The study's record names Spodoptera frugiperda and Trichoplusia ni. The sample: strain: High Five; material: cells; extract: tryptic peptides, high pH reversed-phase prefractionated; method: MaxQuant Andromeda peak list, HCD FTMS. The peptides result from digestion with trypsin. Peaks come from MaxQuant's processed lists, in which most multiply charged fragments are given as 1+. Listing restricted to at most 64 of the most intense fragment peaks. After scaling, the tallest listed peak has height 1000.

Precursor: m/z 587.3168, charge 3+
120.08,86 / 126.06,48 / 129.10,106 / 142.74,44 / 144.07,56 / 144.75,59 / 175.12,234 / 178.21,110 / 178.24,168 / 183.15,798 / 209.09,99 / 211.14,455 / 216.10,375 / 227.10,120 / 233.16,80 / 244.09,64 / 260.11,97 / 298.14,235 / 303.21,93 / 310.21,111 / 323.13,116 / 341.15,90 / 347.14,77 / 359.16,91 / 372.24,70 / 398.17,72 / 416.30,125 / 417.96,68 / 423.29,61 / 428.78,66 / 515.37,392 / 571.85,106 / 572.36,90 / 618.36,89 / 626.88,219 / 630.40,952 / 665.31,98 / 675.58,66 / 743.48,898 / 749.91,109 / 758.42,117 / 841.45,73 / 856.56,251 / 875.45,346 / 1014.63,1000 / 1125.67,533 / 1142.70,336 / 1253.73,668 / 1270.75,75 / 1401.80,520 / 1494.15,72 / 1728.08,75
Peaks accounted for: 175.12 is y1 +R, 303.21 is y2 +K, 416.30 is y3 +L, 515.37 is y4 +V, 630.40 is y5 +D, 743.48 is y6 +L, 372.24 is y6++, 856.56 is y7 +I, 428.78 is y7++, 1014.63 is y9 +GT, 1142.70 is y10 +Q, 571.85 is y10++, 1270.75 is y11 +Q, 1401.80 is y12 +M, 758.42 is y13++ +N, 144.07 is b1 +(ac)-T, 359.16 is b3 +TN, 1125.67 is y10-NH3, 1253.73 is y11-NH3, 626.88 is y11-H2O++, 749.91 is y13-NH3++, 227.10 is b2-H2O, 341.15 is b3-H2O, 216.10 is int(TN), 260.11 is int(MQ), 347.14 is int(TNM)
Potential peptides:
1. (ac)-TTNMQQGTILDVLKR: almost certain
Chemical formula: C74H130N22O25S | Monoisotopic mass: 1758.9298 Da | Precursor mass error: -0.7 ppm | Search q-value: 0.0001